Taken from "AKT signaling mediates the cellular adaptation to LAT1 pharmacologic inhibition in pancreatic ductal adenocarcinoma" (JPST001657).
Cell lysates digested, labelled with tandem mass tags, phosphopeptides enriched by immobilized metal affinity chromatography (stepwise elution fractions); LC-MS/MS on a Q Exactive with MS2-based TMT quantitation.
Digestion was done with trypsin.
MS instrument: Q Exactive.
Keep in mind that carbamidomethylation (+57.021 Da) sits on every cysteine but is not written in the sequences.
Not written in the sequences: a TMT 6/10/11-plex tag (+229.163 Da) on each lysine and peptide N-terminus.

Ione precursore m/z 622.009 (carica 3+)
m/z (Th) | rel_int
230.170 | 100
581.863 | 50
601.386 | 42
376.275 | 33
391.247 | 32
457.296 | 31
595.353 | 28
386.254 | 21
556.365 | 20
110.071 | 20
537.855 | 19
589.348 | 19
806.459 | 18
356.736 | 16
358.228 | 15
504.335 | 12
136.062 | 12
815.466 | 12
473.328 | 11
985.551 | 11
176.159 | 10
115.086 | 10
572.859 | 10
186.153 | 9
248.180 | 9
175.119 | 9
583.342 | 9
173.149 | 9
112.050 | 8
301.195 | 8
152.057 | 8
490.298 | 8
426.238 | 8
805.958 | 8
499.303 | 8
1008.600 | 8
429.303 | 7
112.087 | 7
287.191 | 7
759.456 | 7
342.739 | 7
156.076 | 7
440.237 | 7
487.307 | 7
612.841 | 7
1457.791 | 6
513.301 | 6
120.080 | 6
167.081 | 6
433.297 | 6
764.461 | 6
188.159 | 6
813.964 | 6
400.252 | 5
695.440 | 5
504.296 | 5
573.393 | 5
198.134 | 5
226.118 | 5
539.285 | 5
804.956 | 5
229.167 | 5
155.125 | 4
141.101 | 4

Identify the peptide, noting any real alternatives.
GAVVRS(ph)PEGTPQK
How sure: 0.99
Other candidates: none in contention

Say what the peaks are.
* 112.087 = Imm-R-NH3
* 230.170 = tag ion
* 287.191 = b1
* 301.195 = y3++
* 356.736 = b5++
* 358.228 = b2
* 376.275 = y1
* 391.247 = b6-H3PO4++
* 429.303 = a3
* 440.237 = b6++
* 457.296 = b3
* 487.307 = y2-NH3
* 504.296 = b8-H3PO4++
* 504.335 = y2
* 556.365 = b4
* 589.348 = p-H3PO4+++
* 601.386 = y3
* 695.440 = b5-NH3
* 759.456 = y5
* 985.551 = y7

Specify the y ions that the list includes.
y1, y2, y3, y5 and y7.

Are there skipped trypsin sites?
1, namely after R5.

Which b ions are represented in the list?
b1, b2, b3, b4, b5 and b6.

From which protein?
Zinc finger C3HC-type protein 1 (ZC3HC1, Q86WB0), residues 19 to 31.